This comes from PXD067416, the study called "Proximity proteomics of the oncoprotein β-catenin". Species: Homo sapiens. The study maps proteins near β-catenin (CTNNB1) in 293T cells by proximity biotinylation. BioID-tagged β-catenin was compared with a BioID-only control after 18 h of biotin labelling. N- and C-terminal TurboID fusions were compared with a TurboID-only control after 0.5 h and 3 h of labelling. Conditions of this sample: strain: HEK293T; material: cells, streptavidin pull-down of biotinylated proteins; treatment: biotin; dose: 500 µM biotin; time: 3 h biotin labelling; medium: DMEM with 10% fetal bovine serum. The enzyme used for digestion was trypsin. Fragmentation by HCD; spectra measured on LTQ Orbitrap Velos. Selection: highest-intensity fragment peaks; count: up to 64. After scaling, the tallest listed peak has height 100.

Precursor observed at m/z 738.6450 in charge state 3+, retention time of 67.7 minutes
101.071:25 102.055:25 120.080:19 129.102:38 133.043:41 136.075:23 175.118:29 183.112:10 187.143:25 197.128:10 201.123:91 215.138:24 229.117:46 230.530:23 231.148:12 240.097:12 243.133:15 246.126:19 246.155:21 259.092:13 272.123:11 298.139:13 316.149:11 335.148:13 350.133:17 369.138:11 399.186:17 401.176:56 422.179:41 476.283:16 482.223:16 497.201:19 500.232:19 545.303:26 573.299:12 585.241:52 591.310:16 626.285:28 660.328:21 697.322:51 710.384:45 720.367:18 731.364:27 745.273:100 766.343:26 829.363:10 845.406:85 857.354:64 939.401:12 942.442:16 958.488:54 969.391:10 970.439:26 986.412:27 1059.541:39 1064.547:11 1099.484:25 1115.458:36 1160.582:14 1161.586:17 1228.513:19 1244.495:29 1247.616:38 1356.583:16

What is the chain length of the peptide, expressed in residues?
Number of residues: 17.

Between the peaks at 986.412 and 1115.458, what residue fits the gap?
The peaks are 129.046 apart, matching glutamate (E) with residue mass 129.043.

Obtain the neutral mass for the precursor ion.
The neutral mass is 2212.913 Da, from (m/z − 1.00728) × 3.

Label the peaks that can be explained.
* 101.071 = Q immonium
* 102.055 = E immonium
* 133.043 = C(cam) immonium
* 136.075 = Y immonium
* 175.118 = y1
* 335.148 = y2
* 401.176 = b3
* 422.179 = y3
* 500.232 = int(IEEQ)
* 585.241 = y4
* 626.285 = b5
* 697.322 = b6
* 745.273 = y5
* 829.363 = a7
* 857.354 = b7
* 942.442 = a8
* 969.391 = y7-NH3
* 970.439 = b8
* 986.412 = y7
* 1099.484 = b9
* 1115.458 = y8
* 1228.513 = b10
* 1244.495 = y9
* 1356.583 = b11

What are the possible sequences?
REDPQAC[Carbamidomethyl]IEEQLC[Carbamidomethyl]YSC[Carbamidomethyl]R, probability 90%